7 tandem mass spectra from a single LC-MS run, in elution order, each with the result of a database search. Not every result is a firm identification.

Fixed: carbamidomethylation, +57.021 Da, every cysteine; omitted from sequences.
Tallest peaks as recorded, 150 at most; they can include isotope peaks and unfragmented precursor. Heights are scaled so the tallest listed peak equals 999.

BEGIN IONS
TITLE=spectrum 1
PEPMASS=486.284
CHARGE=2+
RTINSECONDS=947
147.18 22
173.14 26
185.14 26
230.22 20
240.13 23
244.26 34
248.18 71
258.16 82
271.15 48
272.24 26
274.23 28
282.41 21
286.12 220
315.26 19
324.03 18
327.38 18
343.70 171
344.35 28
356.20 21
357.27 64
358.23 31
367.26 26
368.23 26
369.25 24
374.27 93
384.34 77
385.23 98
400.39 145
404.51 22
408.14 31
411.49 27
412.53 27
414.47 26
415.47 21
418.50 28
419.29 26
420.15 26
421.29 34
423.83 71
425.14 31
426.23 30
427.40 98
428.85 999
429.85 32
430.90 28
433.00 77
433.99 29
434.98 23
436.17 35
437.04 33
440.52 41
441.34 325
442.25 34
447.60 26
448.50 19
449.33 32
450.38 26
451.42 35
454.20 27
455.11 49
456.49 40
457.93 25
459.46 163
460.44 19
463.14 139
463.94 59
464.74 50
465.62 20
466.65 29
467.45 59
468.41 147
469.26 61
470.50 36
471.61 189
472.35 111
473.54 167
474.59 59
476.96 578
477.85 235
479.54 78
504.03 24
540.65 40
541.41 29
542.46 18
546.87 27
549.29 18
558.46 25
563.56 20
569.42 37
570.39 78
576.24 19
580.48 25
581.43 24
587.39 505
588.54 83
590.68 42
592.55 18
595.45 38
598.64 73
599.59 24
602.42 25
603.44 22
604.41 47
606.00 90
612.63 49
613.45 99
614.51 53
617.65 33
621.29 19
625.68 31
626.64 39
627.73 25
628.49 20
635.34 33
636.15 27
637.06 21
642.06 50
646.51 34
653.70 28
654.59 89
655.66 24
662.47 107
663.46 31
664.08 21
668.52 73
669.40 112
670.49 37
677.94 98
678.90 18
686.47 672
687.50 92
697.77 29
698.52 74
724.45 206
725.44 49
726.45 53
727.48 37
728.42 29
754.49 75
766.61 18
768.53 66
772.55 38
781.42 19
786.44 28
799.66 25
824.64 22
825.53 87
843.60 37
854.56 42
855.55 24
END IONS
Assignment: N(+0.98)GIVNVRAK (prob. 0.99)
Molecular formula: C41H74N14O13
Protein match: Chaperone protein DnaK (dnaK, P17820)
Location: 451-459
Matched peaks:
147.18 → y1
374.27 → y3
587.39 → y5
686.47 → y6
343.70 → y6^2
400.39 → y7^2
428.85 → y8^2
173.14 → b2
286.12 → b3
385.23 → b4
754.49 → b7
825.53 → b8
669.40 → y6-NH3
367.26 → b4-H2O
368.23 → b4-NH3
258.16 → a3
476.96 → prec-H2O^2
588.54 → y5 isotope
670.49 → y6-NH3 isotope
687.50 → y6 isotope

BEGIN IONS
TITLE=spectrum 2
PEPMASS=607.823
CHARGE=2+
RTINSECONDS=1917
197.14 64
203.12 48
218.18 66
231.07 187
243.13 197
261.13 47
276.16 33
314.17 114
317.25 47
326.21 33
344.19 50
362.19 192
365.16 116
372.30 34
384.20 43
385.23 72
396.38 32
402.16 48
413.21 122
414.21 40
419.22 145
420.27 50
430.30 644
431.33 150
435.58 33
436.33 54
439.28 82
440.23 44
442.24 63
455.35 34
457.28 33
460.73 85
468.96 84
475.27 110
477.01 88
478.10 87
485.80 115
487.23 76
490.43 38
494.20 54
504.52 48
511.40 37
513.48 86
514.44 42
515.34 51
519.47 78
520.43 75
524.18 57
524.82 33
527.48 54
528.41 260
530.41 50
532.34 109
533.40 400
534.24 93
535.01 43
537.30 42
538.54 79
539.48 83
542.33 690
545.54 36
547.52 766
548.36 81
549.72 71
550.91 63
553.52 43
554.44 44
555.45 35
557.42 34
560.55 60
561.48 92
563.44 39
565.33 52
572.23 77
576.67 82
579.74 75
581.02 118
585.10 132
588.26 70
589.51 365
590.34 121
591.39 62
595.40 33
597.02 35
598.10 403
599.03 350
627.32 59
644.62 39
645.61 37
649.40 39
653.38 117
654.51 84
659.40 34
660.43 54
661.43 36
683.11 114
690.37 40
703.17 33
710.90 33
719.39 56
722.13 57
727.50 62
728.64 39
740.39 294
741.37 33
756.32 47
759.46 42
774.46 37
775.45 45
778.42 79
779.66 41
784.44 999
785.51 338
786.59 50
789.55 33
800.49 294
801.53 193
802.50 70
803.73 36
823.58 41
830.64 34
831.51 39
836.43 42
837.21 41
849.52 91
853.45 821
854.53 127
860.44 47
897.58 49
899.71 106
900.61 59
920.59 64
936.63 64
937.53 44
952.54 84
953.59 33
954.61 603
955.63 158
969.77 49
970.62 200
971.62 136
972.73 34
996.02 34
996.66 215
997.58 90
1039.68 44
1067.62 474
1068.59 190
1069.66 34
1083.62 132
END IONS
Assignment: YPTHQIITEL (prob. 0.98)
Molecular formula: C56H87N13O17
Protein match: NADH dehydrogenase-like protein YjlD (yjlD, P80861)
Location: 38-47
Matched peaks:
475.27 → y4
853.45 → y7
954.61 → y8
627.32 → b5
740.39 → b6
1083.62 → b9
542.33 → b9^2
457.28 → y4-H2O
243.13 → b2-H2O or y2-H2O
362.19 → b3 or y3
741.37 → b6 isotope
854.53 → y7 isotope
955.63 → y8 isotope

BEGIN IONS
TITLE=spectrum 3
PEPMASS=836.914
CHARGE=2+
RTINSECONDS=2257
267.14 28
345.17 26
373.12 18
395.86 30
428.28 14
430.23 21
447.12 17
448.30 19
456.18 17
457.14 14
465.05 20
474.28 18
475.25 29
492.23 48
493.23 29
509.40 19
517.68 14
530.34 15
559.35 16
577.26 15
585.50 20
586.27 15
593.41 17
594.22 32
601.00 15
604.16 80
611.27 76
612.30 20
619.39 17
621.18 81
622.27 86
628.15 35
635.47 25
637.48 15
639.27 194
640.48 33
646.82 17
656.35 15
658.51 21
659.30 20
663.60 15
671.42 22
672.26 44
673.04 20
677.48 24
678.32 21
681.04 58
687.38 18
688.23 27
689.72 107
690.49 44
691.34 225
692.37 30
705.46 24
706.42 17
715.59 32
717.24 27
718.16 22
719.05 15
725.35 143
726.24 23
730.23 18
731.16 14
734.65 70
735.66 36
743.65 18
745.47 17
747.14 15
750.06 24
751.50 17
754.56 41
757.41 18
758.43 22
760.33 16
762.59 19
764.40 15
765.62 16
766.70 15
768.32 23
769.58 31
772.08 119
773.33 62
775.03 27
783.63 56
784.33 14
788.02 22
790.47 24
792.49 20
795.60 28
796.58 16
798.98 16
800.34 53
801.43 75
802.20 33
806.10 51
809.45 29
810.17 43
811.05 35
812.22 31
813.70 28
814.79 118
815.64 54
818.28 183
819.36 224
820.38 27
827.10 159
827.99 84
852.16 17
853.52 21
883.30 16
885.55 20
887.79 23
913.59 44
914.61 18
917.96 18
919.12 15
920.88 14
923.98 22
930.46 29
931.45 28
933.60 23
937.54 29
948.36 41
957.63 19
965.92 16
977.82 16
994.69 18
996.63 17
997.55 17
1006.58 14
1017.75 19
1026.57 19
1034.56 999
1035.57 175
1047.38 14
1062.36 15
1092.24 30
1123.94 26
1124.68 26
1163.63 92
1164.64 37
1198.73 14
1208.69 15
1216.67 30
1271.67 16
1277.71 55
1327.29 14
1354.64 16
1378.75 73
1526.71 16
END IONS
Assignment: FFTNEPVINYETAK (prob. 0.99)
Molecular formula: C78H113N17O24
Protein match: Glutamate-1-semialdehyde 2,1-aminomutase (hemL, P30949)
Location: 360-373
Matched peaks:
725.35 → y6
937.54 → y8
1034.56 → y9
1163.63 → y10
1277.71 → y11
1378.75 → y12
689.72 → y12^2
639.27 → b5
430.23 → y4-H2O
492.23 → b4-H2O
621.18 → b5-H2O
622.27 → b5-NH3
818.28 → b7-NH3
930.46 → b8-H2O
267.14 → a2
726.24 → y6 isotope
1035.57 → y9 isotope
1164.64 → y10 isotope

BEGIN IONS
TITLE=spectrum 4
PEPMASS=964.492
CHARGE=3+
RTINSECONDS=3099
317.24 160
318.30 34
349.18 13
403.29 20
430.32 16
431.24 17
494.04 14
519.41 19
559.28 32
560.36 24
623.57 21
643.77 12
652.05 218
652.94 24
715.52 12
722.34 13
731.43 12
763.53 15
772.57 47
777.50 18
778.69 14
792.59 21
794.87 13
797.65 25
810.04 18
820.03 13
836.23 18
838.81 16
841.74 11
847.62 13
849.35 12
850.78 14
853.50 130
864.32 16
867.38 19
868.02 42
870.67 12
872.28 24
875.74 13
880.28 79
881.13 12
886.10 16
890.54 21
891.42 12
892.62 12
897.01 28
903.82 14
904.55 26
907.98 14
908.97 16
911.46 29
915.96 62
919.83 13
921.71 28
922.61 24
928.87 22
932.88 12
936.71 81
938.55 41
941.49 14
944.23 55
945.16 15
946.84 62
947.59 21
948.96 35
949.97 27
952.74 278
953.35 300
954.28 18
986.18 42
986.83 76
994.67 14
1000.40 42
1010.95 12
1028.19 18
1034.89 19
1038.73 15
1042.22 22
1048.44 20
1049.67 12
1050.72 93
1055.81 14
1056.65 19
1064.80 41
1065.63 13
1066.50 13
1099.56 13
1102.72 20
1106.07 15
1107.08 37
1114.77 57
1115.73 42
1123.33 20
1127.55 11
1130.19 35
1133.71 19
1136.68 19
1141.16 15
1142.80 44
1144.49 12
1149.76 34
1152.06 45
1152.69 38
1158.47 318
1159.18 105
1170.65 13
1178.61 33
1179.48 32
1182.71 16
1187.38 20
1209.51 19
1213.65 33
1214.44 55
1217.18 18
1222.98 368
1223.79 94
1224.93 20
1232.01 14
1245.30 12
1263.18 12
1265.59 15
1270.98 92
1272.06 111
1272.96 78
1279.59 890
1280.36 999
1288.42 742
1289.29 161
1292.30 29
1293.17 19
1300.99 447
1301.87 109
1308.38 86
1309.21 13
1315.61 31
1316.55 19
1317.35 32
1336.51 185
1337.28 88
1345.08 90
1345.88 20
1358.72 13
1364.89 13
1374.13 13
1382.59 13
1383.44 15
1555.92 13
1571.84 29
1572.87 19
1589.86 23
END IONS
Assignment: none found

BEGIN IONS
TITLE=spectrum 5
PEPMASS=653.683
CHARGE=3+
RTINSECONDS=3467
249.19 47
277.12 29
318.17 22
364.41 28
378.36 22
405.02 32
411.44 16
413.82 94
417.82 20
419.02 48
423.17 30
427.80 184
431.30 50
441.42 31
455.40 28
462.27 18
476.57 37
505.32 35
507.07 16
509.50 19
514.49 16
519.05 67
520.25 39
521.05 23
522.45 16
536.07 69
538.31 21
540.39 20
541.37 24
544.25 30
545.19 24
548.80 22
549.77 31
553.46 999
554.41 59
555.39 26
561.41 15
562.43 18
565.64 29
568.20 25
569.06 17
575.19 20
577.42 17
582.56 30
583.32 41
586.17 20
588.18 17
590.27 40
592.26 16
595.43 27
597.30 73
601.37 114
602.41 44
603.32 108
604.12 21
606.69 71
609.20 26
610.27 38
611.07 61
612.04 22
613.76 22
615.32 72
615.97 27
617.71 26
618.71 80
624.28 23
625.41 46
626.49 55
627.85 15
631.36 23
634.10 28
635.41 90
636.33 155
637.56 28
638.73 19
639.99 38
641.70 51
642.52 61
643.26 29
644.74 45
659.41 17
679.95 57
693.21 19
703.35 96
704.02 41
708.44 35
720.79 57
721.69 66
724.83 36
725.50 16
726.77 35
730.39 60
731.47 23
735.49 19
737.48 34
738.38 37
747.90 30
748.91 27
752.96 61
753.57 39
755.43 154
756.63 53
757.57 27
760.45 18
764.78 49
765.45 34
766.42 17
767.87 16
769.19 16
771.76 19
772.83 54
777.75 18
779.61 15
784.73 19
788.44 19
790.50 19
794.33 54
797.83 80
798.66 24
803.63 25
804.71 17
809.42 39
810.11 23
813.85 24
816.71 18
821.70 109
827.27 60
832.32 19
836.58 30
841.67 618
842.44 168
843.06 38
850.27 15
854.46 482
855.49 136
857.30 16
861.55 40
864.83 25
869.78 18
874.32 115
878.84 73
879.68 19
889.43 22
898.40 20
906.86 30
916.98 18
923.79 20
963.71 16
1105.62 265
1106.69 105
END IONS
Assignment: none found

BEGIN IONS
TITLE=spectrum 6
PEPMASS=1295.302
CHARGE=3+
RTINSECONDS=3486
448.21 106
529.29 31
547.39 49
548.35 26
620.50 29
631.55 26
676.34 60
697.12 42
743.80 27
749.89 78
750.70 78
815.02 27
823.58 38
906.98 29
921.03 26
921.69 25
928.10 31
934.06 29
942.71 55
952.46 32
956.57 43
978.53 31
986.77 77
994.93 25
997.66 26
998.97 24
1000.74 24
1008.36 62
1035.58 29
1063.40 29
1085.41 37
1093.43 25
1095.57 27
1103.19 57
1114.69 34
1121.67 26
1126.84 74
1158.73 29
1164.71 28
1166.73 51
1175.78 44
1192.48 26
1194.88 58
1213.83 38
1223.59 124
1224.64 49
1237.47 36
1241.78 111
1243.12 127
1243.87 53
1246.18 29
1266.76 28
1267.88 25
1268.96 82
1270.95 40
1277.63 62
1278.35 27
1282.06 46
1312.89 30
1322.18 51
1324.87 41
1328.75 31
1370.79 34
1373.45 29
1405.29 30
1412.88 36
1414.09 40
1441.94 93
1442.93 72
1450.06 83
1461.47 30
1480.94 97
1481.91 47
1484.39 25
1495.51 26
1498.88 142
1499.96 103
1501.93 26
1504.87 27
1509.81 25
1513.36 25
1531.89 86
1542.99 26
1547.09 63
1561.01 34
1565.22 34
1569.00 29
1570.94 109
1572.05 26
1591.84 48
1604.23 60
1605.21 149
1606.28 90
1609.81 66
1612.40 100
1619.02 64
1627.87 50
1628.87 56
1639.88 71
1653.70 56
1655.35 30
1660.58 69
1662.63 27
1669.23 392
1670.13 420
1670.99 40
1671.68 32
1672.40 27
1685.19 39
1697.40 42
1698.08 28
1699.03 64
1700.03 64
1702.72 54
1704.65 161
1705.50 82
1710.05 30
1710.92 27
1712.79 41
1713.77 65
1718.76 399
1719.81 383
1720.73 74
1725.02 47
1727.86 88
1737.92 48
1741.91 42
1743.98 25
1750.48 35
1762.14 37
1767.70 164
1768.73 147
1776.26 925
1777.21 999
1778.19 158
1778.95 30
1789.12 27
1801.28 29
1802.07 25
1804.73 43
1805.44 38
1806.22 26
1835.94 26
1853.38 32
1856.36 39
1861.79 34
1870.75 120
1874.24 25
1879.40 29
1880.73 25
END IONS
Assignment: SQLMGIITRLQSLQ(+0.98)ETAEAANEPMQRYFEVN(+0.98)GEK (prob. 0.50); or SQLMGIITRLQSLQETAEAAN(+0.98)EPMQRYFEVN(+0.98)GEK (prob. 0.25); or something unlisted (prob. 0.25)
The fragments leave the site open.
Matched peaks, assuming the first:
448.21 → y4
547.39 → y5
676.34 → y6
823.58 → y7
1498.88 → y12
1741.91 → y14
1000.74 → b9
1241.78 → b11
1328.75 → b12
1441.94 → b13
1570.94 → b14
1450.06 → b26^2
1605.21 → b28^2
1669.23 → b29^2
1718.76 → b30^2
1776.26 → b31^2
1767.70 → b31-H2O^2
1223.59 → b11-H2O or y32^3
1499.96 → y12 isotope
1572.05 → b14 isotope

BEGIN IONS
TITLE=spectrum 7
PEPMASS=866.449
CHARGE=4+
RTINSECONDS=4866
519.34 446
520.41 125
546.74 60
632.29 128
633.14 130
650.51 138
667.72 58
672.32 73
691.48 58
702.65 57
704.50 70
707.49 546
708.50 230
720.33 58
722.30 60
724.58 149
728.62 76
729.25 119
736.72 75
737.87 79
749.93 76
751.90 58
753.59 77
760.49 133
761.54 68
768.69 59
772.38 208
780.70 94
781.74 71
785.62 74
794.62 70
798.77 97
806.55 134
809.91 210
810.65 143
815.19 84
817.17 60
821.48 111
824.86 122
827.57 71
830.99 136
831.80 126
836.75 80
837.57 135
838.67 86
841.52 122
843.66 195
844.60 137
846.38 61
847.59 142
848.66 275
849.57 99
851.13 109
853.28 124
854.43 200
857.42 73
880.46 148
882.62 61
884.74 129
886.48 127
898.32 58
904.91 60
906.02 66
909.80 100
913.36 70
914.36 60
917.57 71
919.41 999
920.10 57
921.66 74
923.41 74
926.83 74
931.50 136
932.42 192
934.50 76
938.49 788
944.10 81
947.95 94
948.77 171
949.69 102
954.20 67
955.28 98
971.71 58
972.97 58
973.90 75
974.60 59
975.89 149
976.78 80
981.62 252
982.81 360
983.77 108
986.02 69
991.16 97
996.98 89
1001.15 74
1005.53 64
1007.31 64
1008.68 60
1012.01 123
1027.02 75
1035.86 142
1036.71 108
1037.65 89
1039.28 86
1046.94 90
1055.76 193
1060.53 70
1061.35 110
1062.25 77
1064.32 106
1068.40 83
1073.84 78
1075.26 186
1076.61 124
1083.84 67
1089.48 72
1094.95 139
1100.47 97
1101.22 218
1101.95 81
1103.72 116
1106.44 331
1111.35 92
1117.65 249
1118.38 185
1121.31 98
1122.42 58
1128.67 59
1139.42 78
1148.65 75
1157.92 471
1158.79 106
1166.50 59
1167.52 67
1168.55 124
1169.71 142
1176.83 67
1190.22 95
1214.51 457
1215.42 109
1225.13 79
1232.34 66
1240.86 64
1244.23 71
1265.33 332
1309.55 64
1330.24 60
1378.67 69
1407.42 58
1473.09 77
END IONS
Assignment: VRGMDIVIVTTAN(+0.98)TDEEARELLTQVGMPFQK (prob. 0.55); or VRGMDIVIVTTANTDEEARELLTQVGMPFQK with an M+1 precursor (prob. 0.20); or VRGMDIVIVTTANTDEEAR(+0.98)ELLTQVGMPFQK (prob. 0.05); or something unlisted (prob. 0.20)
Matched peaks, assuming the first:
519.34 → y4
650.51 → y5
707.49 → y6
806.55 → y7
934.50 → y8
1148.65 → y10
938.49 → y16^2
1190.22 → y21^2
672.32 → b6
1157.92 → b21^2
1214.51 → b22^2
1265.33 → b23^2
1106.44 → b30^3
632.29 → y5-H2O
520.41 → y4 isotope
708.50 → y6 isotope

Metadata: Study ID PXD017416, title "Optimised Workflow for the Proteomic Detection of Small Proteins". The sample is from Bacillus subtilis subsp. subtilis str. 168. The sample: strain: 168 trp+; material: cells (intracellular proteins); extract: Lys-C digest; method: LTQ Orbitrap Elite, CID. Fragmentation = CID. The fragment scans are low resolution (about ±0.5 m/z).